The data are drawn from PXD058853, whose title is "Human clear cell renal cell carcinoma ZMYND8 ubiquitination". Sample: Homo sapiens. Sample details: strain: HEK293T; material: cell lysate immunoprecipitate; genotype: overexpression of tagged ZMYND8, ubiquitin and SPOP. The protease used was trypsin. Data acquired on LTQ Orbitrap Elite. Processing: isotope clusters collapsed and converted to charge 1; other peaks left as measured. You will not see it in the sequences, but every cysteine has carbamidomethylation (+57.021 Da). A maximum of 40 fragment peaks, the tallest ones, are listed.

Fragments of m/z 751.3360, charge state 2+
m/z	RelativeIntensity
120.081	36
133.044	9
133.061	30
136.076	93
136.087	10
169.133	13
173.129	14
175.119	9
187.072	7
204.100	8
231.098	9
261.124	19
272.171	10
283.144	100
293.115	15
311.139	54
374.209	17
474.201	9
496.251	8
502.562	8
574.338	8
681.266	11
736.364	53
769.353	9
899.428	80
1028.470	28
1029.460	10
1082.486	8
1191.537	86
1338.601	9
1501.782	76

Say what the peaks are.
y1+ +R (175.119); y6+ (736.364); y7+ +Y (899.428); y8+ +E (1028.470); y9+ +Y (1191.537); y10+ +F (1338.601); b2+ +YF (311.139); b3+ +Y (474.201); a2+ (283.144); internal-YE (293.115); immonium F (120.081); immonium Y (136.076)

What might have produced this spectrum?
YFYEYGFDELR (99%)

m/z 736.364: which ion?
It is y6+ at m/z 736.364: the last 6 residues (GFDELR), charge 1+.

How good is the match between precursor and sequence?
Computed m/z 751.3353, giving +0.9 ppm error.